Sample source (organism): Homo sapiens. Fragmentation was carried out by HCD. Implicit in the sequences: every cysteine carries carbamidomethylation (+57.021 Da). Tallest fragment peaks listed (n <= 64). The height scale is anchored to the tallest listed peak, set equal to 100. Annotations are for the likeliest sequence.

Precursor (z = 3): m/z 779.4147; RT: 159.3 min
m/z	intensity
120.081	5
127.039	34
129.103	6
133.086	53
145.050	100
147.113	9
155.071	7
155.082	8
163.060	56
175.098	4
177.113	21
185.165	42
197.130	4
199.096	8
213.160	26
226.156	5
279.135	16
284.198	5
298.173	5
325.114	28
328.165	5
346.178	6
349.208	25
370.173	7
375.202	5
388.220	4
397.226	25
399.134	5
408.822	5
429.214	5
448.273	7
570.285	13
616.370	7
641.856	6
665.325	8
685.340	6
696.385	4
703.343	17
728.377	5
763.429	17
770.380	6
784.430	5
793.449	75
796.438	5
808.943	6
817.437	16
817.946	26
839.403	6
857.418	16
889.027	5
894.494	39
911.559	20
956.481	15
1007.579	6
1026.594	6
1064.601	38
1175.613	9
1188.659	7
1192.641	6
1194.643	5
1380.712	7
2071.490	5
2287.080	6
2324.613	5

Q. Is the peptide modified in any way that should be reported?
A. Nope.

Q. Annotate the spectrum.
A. y7 = 793.449, a2 = 185.165, y8 = 894.494, y10 = 1064.601, y16²⁺ isotope = 817.946, b2 = 213.160, y3 = 349.208, y7²⁺ = 397.226, b7 = 703.343, b9 = 857.418, y16²⁺ = 817.437, b10 = 956.481, internal-PGVSTQ = 570.285, y11-NH3 = 1175.613, y1 = 147.113, internal-PG = 155.082, y4 = 448.273, y13 = 1380.712, internal-TPF = 346.178, y1-H2O = 129.103, y9 = 1007.579, b7-H2O = 685.340, y11 = 1192.641, y16-NH3²⁺ = 808.943, b9-H2O = 839.403, b3 = 284.198, internal-TPF-H2O = 328.165, imm. F = 120.081, y6 = 696.385, y7-H2O²⁺ = 388.220

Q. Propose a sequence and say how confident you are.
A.
  VLATTGCPGVSTQGLTPFTVTTK (confidence 99%)

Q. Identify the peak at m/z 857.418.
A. Identity of m/z 857.418: b9 - the first 9 residues (VLATTGCPG), charge 1+.

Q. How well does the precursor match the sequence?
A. We calculate m/z 779.4104, so the error is +5.5 ppm.